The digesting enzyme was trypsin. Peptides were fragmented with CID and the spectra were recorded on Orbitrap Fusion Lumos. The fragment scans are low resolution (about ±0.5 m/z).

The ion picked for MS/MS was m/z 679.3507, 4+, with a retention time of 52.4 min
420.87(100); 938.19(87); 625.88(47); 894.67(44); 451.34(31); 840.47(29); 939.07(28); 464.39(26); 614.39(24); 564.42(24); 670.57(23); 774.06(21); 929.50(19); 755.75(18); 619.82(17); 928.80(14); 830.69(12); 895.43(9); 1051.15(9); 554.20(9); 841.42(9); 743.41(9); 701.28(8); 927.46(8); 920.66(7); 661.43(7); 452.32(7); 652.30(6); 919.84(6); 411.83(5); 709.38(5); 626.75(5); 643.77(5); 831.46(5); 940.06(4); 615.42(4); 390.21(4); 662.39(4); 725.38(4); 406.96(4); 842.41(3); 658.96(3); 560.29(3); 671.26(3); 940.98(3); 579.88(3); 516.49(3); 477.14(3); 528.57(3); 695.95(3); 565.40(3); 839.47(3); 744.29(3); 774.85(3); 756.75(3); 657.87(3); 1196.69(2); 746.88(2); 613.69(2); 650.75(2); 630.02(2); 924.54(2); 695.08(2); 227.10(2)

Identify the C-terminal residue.
K, lysine.

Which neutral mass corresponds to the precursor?
2713.374 Da, which is the difference m/z − 1.00728 multiplied by 4.

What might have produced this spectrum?
[TMTpro]-HQELQAM[Oxidation]QMELQSPEYK[TMTpro]
Estimated confidence: 98%

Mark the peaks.
m/z 420.87: y4++
m/z 451.34: y1
m/z 452.32: y1 iso1
m/z 464.39: y5++
m/z 579.88: b7++
m/z 614.39: y2
m/z 615.42: y2 iso1
m/z 643.77: b8++
m/z 709.38: b9++
m/z 725.38: y3-H2O
m/z 743.41: y3
m/z 744.29: y3 iso1
m/z 774.06: b10++
m/z 830.69: b11++
m/z 840.47: y4
m/z 841.42: y4 iso1
m/z 894.67: b12++
m/z 927.46: y5
m/z 938.19: b13++
m/z 1051.15: b15++

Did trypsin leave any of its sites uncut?
Missed sites: 0.